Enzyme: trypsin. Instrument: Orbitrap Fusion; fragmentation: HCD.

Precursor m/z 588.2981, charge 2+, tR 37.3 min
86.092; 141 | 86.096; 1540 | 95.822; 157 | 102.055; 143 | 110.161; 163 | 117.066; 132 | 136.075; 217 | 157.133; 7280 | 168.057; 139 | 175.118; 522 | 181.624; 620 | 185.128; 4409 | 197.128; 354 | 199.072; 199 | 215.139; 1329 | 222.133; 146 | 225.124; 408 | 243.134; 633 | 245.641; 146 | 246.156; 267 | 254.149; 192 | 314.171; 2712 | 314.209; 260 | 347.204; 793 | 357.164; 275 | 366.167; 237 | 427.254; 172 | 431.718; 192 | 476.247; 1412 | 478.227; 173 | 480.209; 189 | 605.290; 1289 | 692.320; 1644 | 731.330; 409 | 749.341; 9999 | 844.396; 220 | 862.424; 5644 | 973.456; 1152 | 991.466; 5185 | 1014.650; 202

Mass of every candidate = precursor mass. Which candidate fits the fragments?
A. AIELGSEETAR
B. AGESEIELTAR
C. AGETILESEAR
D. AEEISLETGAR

A, i.e. AIELGSEETAR.

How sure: firm, 99%
Fragment annotation:
- 749.34: y7
- 157.13: a2
- 862.42: y8
- 991.47: y9
- 185.13: b2
- 314.17: b3
- 692.32: y6
- 86.10: immonium L/I
- 476.25: y4
- 215.14: int. IE-CO
- 605.29: y5
- 973.46: y9-H2O
- 347.20: y3
- 243.13: int. IE
- 175.12: y1
- 731.33: y7-H2O
- 225.12: int. IE-H2O
- 246.16: y2
- 366.17: y7-H2O++
- 431.72: y8++
- 427.25: b4
- 102.06: immonium E